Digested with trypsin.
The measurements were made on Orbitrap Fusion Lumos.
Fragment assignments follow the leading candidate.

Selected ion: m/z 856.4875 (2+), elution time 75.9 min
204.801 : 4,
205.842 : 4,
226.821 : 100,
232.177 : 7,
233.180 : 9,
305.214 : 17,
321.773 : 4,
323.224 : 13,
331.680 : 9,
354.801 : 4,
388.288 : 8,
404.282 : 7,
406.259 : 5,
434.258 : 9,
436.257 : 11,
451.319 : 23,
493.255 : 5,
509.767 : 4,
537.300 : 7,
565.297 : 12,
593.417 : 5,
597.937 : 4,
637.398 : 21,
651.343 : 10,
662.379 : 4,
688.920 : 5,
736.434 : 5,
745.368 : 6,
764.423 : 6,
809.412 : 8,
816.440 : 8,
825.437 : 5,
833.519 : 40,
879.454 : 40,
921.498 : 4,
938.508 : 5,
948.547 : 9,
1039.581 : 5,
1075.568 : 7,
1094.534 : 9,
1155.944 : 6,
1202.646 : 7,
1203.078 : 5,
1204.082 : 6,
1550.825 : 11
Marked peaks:
ion	m/z
y1+	451.319
y2+	637.398
y4+	833.519
y5+	948.547
b1+	436.257
b2+	537.300
b3+	651.343
b4+	764.423
b5+	879.454
b7+	1075.568
a4+	736.434
intact tag	305.214
Ranked matches: {"[TMTpro]-MTNIDPVWK[TMTpro]": "secure, 99%"}
Chemical formula: C66[13C]14H128N14[15N]4O20S
Mass error: -1.1 ppm
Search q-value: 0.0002